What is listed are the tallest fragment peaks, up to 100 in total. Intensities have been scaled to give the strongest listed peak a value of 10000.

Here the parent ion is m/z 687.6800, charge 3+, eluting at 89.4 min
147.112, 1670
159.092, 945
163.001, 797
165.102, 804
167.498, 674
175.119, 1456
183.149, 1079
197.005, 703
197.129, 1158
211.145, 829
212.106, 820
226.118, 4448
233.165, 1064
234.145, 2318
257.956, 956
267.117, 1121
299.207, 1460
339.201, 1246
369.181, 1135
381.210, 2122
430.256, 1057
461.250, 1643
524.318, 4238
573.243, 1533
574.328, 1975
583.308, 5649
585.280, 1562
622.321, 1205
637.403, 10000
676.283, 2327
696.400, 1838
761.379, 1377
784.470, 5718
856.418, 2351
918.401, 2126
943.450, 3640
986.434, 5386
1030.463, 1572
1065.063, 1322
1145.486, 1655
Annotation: 147.112 (y1); 183.149 (LP-CO internal); 211.145 (LP internal); 226.118 (PQ internal); 234.145 (y2); 299.207 (b3); 339.201 (LPQ internal); 381.210 (y3); 524.318 (b5); 583.308 (y5); 637.403 (b6); 696.400 (y6); 784.470 (b7); 856.418 (y7); 943.450 (y8)
Call: KGLPQLFC[+57.0215]SSSC[+57.0215]LTTFSK
Match confidence: 99%
Calculated monoisotopic mass: 2060.0071 Da; Precursor error: +5.4 ppm; Bonds covered: 11 of 17; Source protein: Zinc finger MYM-type protein 3 (ZMYM3, Q14202); Residues: 328-345; Species: Homo sapiens; Measured neutral mass: 2060.018 Da

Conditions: Taxonomy: Homo sapiens. Conditions of this sample: material: cultured cells; fraction: HILIC fraction 12. For digestion, trypsin was used. Dissociation method: HCD.